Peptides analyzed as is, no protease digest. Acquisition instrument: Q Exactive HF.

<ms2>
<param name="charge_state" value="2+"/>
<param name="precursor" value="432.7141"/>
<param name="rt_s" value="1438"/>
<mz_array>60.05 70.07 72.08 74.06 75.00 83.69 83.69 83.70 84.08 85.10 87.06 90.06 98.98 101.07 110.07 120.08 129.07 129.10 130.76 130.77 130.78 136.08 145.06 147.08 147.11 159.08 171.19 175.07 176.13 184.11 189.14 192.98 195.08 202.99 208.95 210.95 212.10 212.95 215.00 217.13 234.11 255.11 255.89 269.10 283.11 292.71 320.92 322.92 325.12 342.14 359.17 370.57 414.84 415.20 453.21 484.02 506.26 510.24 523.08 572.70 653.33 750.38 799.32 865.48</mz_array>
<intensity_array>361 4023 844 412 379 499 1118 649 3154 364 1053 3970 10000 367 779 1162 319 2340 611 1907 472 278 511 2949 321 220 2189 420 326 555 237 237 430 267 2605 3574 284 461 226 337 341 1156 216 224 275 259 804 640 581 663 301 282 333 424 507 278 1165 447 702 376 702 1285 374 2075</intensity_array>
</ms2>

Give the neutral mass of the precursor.
863.414 Da, the result of (m/z minus 1.00728) times 2.

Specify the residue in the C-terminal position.
That is alanine (A).

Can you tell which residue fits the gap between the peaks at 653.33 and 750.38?
Gap: 97.05 | Match: proline (P) | Residue mass: 97.05

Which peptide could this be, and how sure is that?
1. NPFKGSSGA - near certain

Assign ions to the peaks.
| m/z | ion |
|---|---|
| 60.05 | Imm-S |
| 70.07 | Imm-P |
| 84.08 | Imm-K-NH3 |
| 87.06 | a1 |
| 90.06 | y1 |
| 120.08 | Imm-F |
| 129.07 | y2-H2O |
| 147.08 | y2 |
| 184.11 | a2 |
| 195.08 | b2-NH3 |
| 212.10 | b2 |
| 234.11 | y3 |
| 342.14 | b3-NH3 |
| 359.17 | b3 |
| 506.26 | y6 |
| 653.33 | y7 |
| 750.38 | y8 |

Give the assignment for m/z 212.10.
For m/z 212.10, the assignment is b2: the first 2 residues (NP), charge 1+.

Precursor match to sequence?
The computed m/z is 432.7141; the error is therefore -0.1 ppm.